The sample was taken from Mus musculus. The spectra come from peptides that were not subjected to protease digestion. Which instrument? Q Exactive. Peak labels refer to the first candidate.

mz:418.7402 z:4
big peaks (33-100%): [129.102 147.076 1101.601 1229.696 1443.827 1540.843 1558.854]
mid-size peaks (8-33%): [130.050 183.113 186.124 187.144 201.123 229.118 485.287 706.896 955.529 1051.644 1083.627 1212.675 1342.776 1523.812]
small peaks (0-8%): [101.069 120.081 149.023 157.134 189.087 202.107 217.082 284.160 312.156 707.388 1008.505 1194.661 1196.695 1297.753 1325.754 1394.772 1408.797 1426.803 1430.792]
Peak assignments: y1 at 147.08, y10 at 1101.60, y11 at 1229.70, y12 at 1342.78, y13 at 1443.83, y14 at 1558.85, b2 at 229.12, y1-17 at 130.05, y11-17 at 1212.68, y12-17 at 1325.75, y13-17 at 1426.80, y14-18 at 1540.84, b3-18 at 312.16, a2 at 201.12, int GK at 186.12, int DT-28 at 189.09, int DT at 217.08, immonium Q at 101.07
Assignment: LDTIKSNLDRALGKQ [high]
Chemical formula: C71H126N22O24 | Mass error: +0.1 ppm | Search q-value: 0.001 | From protein: Isocitrate dehydrogenase [NADP], mitochondrial (Idh2, P54071) | Organism: Mus musculus | Order not shown by the fragments: S6-K14